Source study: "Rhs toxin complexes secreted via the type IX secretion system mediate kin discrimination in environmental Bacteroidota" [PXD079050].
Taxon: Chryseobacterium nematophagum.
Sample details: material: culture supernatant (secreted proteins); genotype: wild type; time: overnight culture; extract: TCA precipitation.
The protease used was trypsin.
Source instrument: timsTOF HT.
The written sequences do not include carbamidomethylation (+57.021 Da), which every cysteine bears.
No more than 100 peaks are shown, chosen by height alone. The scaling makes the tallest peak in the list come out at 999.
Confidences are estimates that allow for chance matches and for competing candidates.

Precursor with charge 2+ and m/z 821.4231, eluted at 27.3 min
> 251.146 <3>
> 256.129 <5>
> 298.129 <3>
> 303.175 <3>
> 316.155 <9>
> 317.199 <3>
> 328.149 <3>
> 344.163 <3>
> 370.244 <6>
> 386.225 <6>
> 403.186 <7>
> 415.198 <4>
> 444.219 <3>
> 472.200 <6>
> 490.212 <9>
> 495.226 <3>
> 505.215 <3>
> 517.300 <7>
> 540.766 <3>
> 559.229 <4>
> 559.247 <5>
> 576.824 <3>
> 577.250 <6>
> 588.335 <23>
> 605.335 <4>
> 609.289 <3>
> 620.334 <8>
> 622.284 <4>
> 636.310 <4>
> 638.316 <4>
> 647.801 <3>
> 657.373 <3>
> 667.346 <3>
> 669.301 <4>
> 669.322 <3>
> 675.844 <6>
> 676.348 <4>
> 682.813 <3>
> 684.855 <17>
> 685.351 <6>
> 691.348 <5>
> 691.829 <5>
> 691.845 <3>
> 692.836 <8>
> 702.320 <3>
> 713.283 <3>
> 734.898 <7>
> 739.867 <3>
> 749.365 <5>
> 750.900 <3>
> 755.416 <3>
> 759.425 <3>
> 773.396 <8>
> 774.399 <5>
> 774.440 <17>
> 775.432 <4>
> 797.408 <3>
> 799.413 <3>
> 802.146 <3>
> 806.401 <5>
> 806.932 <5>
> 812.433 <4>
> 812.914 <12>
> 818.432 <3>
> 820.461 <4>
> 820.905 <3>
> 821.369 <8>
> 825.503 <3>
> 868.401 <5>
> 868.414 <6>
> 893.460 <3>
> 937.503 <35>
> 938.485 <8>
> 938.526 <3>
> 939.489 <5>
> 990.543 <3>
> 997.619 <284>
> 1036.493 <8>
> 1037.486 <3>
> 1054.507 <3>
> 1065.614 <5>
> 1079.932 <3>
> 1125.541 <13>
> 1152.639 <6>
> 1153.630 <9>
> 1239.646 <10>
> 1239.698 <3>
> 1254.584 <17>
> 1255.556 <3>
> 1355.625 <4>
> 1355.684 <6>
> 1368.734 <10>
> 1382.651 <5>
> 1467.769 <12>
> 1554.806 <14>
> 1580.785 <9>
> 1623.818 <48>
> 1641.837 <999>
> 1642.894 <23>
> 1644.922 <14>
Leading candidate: SSVESSKYSVAEQLK
Posterior probability: 0.90
PTMs: none | Calculated mass: 1640.8257 Da | Share of listed intensity explained: 66% | Precursor neutral mass: 1640.832 Da | Order not shown by the fragments: S9-V10, L14-K15
Peak identities: 517.300 -> y4, 588.335 -> y5, 774.440 -> y7, 937.503 -> y8, 1152.639 -> y10, 576.824 -> y10^2+, 1239.646 -> y11, 620.334 -> y11^2+, 684.855 -> y12^2+, 1467.769 -> y13, 1554.806 -> y14, 403.186 -> b4, 490.212 -> b5, 577.250 -> b6, 868.401 -> b8, 1054.507 -> b10, 1125.541 -> b11, 1254.584 -> b12, 1382.651 -> b13, 691.829 -> b13^2+, 370.244 -> y3-H2O, 675.844 -> y12-H2O^2+, 256.129 -> b3-H2O, 472.200 -> b5-H2O, 559.229 -> b6-H2O, 1036.493 -> b10-H2O, 682.813 -> b13-H2O^2+, 812.914 -> precursor-NH3^2+, 1641.837 -> precursor, 676.348 -> y12-H2O^2+ iso1